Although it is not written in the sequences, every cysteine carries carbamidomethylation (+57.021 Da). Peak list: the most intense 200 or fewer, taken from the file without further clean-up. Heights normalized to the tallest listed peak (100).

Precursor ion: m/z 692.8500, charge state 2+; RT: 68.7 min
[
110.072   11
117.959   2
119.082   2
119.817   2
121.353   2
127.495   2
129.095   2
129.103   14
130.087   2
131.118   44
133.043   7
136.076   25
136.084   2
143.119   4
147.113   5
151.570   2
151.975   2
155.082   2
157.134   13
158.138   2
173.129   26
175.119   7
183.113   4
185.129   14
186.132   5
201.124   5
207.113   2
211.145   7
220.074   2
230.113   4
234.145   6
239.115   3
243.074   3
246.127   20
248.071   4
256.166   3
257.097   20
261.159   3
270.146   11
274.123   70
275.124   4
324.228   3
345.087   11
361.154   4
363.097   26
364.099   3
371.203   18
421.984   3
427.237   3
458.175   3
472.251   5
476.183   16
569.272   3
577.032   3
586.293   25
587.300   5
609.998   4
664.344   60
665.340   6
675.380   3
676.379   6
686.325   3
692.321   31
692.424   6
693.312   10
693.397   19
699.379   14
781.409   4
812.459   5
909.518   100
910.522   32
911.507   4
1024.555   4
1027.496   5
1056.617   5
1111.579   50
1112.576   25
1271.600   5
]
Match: ICSDPLINTHSK (prob. 0.99)
Modifications: only the fixed ones
Formula: C58H97N17O20S
Precursor error: +2.7 ppm
Bond coverage: 11 of 11
Protein match: Histone-lysine N-methyltransferase, H3 lysine-36 specific (NSD1, Q96L73)
Location: 341-352
Measured neutral mass: 1383.685 Da
Peak annotations: 147.11 -> y1; 234.15 -> y2; 371.20 -> y3; 472.25 -> y4; 586.29 -> y5; 699.38 -> y6; 812.46 -> y7; 909.52 -> y8; 1024.56 -> y9; 1111.58 -> y10; 1271.60 -> y11; 274.12 -> b2; 361.15 -> b3; 476.18 -> b4; 686.33 -> b6; 129.10 -> y1-H2O; 130.09 -> y1-NH3; 569.27 -> y5-NH3; 458.18 -> b4-H2O; 246.13 -> a2; 211.15 -> internal-PL; 220.07 -> internal-CS-CO; 239.12 -> internal-TH; 248.07 -> internal-CS; 324.23 -> internal-PLI; 345.09 -> internal-CSD-H2O; 363.10 -> internal-CSD; 676.38 -> internal-PLINTH; 110.07 -> imm(H); 133.04 -> imm(C(cam)); 275.12 -> b2 isotope; 364.10 -> internal-CSD isotope; 587.30 -> y5 isotope; 910.52 -> y8 isotope; 1112.58 -> y10 isotope

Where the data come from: The sample was sourced from Homo sapiens. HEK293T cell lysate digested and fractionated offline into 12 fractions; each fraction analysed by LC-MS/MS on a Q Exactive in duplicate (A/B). Sample conditions: strain: HEK293T; material: cells; method: Q Exactive, data-dependent MS/MS. The digestion used trypsin. Fragmentation: HCD.